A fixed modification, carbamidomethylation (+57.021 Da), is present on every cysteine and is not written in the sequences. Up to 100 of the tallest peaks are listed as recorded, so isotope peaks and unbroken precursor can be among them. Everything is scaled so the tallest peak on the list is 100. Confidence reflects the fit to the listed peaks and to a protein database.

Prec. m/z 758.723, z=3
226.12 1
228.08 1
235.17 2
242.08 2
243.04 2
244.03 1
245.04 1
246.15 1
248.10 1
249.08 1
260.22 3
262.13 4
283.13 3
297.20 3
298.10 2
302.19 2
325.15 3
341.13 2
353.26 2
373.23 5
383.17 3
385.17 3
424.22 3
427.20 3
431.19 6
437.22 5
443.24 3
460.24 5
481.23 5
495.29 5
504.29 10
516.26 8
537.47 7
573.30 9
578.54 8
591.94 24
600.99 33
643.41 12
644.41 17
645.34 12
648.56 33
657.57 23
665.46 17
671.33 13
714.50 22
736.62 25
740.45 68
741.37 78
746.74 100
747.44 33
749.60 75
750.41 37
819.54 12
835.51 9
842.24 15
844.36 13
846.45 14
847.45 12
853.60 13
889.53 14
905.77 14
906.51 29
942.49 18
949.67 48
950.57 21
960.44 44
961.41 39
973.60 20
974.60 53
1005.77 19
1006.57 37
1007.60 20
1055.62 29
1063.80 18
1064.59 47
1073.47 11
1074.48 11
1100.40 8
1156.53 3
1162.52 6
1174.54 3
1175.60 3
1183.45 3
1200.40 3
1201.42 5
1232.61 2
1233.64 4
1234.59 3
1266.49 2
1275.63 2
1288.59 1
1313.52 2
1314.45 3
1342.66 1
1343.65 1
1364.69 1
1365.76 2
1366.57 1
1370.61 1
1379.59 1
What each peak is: 262.13 y2 | 973.60 y9 | 1200.40 y11 | 600.99 y11^2 | 657.57 y12^2 | 949.67 y17^2 | 504.29 b4 | 846.45 b7 | 481.23 b8^2 | 1064.59 b19^2 | 591.94 y11-H2O^2 | 648.56 y12-H2O^2 | 1055.62 b19-H2O^2 | 714.50 b13-H2O^2 or b6-NH3
Likeliest peptide: LYVQARDDILNGSHPVSFDK [80%]
Measured neutral mass: 2273.147 Da

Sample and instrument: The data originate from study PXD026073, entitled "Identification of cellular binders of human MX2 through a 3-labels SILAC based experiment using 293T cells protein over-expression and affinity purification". In terms of species, the sample is from Homo sapiens. Recorded for this sample: strain: 293T; material: cell lysate; extract: streptavidin affinity purification. The protein sample was treated with trypsin for digestion. Mass spectrometer used: LTQ Orbitrap Velos. Expect fragment mass errors of up to 0.5 m/z.